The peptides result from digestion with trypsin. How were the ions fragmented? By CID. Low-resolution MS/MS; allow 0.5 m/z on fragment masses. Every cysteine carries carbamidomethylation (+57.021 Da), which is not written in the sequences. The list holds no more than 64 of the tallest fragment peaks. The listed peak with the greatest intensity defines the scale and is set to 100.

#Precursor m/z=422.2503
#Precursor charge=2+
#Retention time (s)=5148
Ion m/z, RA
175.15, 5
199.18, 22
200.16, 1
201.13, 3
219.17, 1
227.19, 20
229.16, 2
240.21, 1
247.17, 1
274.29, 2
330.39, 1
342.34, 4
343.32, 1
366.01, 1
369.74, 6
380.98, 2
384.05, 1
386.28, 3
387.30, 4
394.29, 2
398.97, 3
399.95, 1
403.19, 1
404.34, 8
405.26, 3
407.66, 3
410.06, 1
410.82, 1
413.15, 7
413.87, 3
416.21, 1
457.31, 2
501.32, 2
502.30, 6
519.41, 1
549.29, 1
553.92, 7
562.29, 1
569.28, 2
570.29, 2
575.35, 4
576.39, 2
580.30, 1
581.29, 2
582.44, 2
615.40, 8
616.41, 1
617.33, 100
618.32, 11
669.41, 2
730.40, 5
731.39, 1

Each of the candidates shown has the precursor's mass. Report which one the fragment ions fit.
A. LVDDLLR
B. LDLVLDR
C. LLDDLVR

C.

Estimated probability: 99%
Assignments:
175.15 → y1
199.18 → a2
227.19 → b2
274.29 → y2
342.34 → b3
387.30 → y3
502.30 → y4
617.33 → y5
618.32 → y5 isotope
730.40 → y6
731.39 → y6 isotope